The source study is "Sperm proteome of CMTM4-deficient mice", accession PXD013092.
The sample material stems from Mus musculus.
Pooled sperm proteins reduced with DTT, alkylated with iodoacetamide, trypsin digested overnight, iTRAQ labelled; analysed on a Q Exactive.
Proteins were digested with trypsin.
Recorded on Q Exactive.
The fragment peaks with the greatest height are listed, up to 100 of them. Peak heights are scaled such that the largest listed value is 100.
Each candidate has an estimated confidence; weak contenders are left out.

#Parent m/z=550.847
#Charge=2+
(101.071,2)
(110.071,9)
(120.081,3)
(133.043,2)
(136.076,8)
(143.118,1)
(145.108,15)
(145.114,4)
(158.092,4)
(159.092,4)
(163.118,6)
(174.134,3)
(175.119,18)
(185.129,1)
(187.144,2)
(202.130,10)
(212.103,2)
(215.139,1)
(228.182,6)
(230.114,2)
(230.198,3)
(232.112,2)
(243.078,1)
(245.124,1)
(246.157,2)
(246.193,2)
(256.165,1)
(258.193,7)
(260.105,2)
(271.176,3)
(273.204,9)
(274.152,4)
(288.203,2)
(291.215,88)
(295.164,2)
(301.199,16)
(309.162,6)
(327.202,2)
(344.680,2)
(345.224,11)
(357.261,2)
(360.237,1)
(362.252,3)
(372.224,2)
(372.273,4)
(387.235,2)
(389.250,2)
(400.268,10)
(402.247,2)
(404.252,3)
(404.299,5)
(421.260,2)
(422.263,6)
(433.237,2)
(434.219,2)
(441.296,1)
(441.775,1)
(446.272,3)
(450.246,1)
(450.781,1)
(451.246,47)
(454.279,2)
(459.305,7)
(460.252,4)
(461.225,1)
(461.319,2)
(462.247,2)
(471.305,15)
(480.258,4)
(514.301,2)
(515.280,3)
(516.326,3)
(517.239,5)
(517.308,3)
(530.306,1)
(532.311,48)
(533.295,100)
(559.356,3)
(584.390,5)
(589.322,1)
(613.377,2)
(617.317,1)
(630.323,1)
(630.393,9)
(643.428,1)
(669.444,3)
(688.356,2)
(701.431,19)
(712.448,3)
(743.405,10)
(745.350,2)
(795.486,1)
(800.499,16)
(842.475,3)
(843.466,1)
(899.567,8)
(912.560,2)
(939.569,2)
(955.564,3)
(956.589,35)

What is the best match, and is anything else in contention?
[+144.1021]-GVVALQTLR
Assignment confidence: 0.99
Other candidates: none in contention

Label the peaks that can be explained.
{"101.071": "Imm-Q", "145.108": "intact tag", "158.092": "y1-NH3", "174.134": "a1", "175.119": "y1", "202.130": "b1", "271.176": "y2-NH3", "273.204": "a2", "288.203": "y2", "301.199": "b2", "372.224": "y3-NH3", "372.273": "a3", "389.250": "y3", "400.268": "b3", "441.775": "y8-NH3++", "471.305": "b4", "517.308": "y4", "584.390": "b5", "630.393": "y5", "701.431": "y6", "712.448": "b6", "795.486": "b7-H2O", "800.499": "y7", "899.567": "y8"}

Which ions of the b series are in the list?
b1, b2, b3, b4, b5 and b6.

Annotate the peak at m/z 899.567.
The peak at m/z 899.567 is y8: the last 8 residues (VVALQTLR), charge 1+.

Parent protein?
Calcium-independent phospholipase A2-gamma (Pnpla8, Q8K1N1), residues 448 to 456.